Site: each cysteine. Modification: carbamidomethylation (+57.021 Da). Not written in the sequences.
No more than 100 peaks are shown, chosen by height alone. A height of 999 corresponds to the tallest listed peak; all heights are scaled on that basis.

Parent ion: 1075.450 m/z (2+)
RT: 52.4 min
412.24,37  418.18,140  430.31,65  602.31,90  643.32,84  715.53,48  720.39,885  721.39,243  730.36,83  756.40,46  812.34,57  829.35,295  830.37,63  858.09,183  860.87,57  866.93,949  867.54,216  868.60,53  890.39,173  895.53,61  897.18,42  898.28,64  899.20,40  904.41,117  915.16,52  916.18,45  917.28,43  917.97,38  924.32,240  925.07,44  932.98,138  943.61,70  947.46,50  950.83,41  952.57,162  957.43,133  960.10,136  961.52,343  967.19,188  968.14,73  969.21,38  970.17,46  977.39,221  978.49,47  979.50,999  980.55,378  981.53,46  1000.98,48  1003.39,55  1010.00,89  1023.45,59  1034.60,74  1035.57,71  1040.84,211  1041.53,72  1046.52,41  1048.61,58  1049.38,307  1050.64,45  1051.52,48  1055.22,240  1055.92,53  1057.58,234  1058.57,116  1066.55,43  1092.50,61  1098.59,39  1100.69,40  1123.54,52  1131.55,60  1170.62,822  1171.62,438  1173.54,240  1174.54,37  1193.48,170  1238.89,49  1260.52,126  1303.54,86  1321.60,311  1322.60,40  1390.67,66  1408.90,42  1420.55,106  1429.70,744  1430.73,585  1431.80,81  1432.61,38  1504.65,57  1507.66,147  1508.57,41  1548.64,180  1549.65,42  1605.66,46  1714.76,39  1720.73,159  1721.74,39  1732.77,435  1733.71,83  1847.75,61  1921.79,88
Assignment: CAADPQWKTDSCQGDSGGPL
Reliability: 0.99
Theoretical neutral mass: 2148.8841 Da
Matched intensity: 40%
Peak annotations: 430.31 y5, 602.31 y7, 730.36 y8, 890.39 y9, 977.39 y10, 1092.50 y11, 1193.48 y12, 1321.60 y13, 1507.66 y14, 1732.77 y16, 866.93 y16²⁺, 960.10 y18²⁺, 418.18 b4, 643.32 b6, 829.35 b7, 957.43 b8, 1173.54 b10, 1260.52 b11, 1420.55 b12, 1548.64 b13, 1605.66 b14, 1720.73 b15, 904.41 b16²⁺, 932.98 b17²⁺, 1921.79 b18, 961.52 b18²⁺, 1010.00 b19²⁺, 412.24 y5-H2O, 1303.54 y13-H2O, 1714.76 y16-H2O, 858.09 y16-H2O²⁺, 812.34 b7-NH3, 1041.53 b9-NH3, 1066.55 precursor-H2O²⁺, 830.37 b7 isotope, 978.49 y10 isotope, 1174.54 b10 isotope, 1322.60 y13 isotope, 1508.57 y14 isotope, 1549.65 b13 isotope, 1721.74 b15 isotope, 1733.71 y16 isotope

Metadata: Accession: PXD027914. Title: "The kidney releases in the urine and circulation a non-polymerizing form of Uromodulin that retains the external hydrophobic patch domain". The sample was obtained from Homo sapiens. Conditions of this sample: method: Orbitrap Fusion Lumos, chymotrypsin digest, CID. Peptides were generated by digestion with chymotrypsin. Fragmentation by CID. Low-resolution MS/MS; allow 0.5 m/z on fragment masses.